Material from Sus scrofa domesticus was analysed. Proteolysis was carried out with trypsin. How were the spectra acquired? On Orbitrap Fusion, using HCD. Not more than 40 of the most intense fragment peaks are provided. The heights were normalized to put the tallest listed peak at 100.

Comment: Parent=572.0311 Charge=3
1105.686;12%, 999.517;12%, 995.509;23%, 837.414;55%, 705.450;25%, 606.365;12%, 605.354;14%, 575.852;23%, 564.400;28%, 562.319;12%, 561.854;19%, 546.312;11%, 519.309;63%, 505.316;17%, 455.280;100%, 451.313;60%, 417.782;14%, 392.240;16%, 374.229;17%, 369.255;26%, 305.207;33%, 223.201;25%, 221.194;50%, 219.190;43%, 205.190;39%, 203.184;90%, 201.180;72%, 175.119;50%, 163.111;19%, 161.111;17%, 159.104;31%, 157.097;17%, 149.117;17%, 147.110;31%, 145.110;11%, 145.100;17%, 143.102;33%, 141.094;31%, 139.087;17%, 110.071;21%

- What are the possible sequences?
  [iTRAQ8plex]-K[iTRAQ8plex]GDQILK[iTRAQ8plex]
Posterior probability: 0.98

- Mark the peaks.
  [(451.313, "y1 +K[iTRAQ8plex]"), (564.400, "y2 +L"), (369.255, "b1++ +[iTRAQ8plex]-K[iTRAQ8plex]"), (455.280, "b3++ +GD"), (519.309, "b4++ +Q"), (575.852, "b5++ +I"), (305.207, "whole tag")]

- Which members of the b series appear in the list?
  b1, b3, b4 and b5.